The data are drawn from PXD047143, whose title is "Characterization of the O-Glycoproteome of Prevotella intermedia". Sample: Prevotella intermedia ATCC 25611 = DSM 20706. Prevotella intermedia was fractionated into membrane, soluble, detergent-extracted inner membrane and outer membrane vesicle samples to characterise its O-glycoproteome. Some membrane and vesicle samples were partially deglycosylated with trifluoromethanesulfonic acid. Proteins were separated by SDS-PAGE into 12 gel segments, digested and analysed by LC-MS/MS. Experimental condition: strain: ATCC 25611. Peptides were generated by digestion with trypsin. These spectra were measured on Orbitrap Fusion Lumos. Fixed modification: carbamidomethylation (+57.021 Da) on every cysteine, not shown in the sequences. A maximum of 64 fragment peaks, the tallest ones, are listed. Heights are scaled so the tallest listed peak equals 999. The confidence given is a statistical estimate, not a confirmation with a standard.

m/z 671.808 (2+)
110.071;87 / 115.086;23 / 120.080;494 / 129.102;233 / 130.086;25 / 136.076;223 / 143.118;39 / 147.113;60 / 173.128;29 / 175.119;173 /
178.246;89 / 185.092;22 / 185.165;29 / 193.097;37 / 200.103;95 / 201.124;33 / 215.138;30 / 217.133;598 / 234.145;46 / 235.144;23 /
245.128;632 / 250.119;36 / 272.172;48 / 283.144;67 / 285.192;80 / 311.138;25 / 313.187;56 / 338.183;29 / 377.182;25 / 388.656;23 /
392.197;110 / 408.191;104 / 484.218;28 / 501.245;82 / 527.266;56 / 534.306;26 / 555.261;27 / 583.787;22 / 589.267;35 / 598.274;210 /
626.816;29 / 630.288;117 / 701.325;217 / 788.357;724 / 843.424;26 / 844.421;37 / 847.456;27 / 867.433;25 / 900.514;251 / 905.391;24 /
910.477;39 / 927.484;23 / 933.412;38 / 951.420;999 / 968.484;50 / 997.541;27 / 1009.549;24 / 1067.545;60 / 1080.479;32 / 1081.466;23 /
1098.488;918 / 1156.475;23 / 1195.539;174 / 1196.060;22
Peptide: FPFYSAEYYR
Confidence: very strong, 99%
PTMs: none; Matched intensity: 76%; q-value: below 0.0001; Order not fixed by the main ion series: none
Ion assignments: imm. F at 120.080; imm. Y at 136.076; y1 at 175.119; a2 at 217.133; b2 at 245.128; FY-28 internal at 283.144; FY internal at 311.138; y2 at 338.183; b3 at 392.197; PFY internal at 408.191; y3-17 at 484.218; y3 at 501.245; a4 at 527.266; b4 at 555.261; y9-18^2+ at 589.267; y9^2+ at 598.274; y4 at 630.288; y5 at 701.325; y6 at 788.357; y7-18 at 933.412; y7 at 951.420; y8-18 at 1080.479; y8-17 at 1081.466; y8 at 1098.488; y9 at 1195.539